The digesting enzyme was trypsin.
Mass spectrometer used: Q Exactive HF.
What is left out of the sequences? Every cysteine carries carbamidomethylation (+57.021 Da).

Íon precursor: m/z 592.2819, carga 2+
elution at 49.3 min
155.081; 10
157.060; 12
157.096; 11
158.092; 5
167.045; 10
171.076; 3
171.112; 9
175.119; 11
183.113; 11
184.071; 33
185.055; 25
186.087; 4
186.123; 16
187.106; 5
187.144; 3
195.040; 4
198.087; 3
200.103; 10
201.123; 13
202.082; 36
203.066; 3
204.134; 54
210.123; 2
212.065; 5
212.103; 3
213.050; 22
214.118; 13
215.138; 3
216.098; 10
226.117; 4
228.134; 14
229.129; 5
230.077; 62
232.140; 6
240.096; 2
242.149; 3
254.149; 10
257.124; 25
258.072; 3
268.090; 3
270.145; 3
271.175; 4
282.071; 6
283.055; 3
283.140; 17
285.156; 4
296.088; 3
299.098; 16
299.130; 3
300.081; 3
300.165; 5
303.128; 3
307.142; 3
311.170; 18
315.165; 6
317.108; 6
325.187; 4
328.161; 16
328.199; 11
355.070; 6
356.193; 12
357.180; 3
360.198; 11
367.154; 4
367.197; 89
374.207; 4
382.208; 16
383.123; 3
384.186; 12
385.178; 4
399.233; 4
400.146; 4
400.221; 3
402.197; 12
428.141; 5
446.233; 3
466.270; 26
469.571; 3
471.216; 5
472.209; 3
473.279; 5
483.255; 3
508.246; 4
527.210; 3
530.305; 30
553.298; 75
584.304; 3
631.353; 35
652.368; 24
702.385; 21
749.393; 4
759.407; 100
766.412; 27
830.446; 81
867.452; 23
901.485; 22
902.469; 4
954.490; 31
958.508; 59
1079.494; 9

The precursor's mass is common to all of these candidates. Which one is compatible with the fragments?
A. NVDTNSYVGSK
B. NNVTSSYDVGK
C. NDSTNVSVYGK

NDSTNVSVYGK, option C.

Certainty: very strong
Peak identities:
- y2, 204.134
- y3, 367.197
- y4, 466.270
- y5, 553.298
- y6, 652.368
- y7, 766.412
- y8, 867.452
- y9, 954.490
- b2, 230.077
- b3, 317.108
- y2-H2O, 186.123
- y2-NH3, 187.106
- y7-NH3, 749.393
- b2-H2O, 212.065
- b2-NH3, 213.050
- b3-H2O, 299.098
- b3-NH3, 300.081
- b4-H2O, 400.146
- a2, 202.082
- int. STN, 303.128
- int. TNV, 315.165
- int. NVSV, 400.221
- int. STNV, 402.197